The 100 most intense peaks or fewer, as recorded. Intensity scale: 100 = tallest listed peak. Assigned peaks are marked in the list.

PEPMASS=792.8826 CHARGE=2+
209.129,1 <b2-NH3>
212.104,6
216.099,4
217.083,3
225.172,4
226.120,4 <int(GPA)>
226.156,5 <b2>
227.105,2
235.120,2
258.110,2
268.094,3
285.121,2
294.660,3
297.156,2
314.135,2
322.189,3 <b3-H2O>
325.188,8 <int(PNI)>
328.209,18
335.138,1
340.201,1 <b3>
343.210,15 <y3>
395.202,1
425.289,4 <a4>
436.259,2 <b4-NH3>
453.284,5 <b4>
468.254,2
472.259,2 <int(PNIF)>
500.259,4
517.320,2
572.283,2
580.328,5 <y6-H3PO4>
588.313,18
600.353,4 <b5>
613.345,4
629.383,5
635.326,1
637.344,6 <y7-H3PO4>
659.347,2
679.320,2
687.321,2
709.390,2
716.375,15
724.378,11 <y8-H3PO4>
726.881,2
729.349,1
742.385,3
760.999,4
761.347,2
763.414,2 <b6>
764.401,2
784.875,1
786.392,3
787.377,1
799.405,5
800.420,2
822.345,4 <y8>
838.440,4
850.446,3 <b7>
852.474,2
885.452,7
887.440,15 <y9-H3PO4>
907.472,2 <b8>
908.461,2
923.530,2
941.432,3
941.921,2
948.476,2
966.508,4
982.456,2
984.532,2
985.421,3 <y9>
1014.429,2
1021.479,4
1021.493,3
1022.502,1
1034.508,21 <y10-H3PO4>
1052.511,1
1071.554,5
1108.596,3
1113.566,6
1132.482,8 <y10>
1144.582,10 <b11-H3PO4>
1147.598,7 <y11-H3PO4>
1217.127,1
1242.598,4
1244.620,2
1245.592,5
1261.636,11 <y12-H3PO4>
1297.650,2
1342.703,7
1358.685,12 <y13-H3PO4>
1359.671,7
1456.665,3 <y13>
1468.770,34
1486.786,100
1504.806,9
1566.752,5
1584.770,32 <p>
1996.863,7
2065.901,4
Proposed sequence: KPNIFYSGPAS[+79.9663]PAR
Reliability: 0.99
PTMs: phosphorylation on S11
Formula: C69H106N19O22P
Precursor error: +0.6 ppm
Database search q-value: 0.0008
Species: Homo sapiens
Neutral mass: 1583.751 Da
Order taken from the database: P9-S11, P12-R14

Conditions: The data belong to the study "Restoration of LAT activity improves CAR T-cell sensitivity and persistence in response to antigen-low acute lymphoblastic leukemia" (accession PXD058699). In terms of species, the sample is from Homo sapiens. Protease used: trypsin. The instrument used was Q Exactive HF-X. Charge deconvolution was applied to those fragments whose charge was readable.